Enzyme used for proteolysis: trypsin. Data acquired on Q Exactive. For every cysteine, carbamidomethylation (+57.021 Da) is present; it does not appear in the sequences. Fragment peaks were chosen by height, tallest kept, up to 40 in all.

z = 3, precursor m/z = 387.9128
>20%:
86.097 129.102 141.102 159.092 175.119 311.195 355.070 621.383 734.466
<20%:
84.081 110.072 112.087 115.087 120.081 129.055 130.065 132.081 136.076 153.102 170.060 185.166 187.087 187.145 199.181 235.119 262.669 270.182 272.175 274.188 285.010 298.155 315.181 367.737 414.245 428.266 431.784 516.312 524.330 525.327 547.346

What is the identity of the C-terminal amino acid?
Arginine, written R.

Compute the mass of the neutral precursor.
The m/z less the proton mass (1.00728), all multiplied by 3, is 1160.717 Da.

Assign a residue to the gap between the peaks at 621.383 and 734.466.
gap=113.083; residue=leucine or isoleucine (L/I); residue mass=113.084

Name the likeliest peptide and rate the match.
IWKLPHLVR
Assignment confidence: 0.98

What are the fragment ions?
84.081 is K-NH3 immonium, 86.097 is L/I immonium, 110.072 is H immonium, 112.087 is R-NH3 immonium, 159.092 is W immonium, 175.119 is y1, 235.119 is int. PH, 262.669 is y4++, 272.175 is a2, 274.188 is y2, 311.195 is y5++, 315.181 is int. WK, 367.737 is y6++, 428.266 is b3, 431.784 is y7++, 516.312 is y8-NH3++, 524.330 is y4, 621.383 is y5, 734.466 is y6

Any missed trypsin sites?
1 (after K3).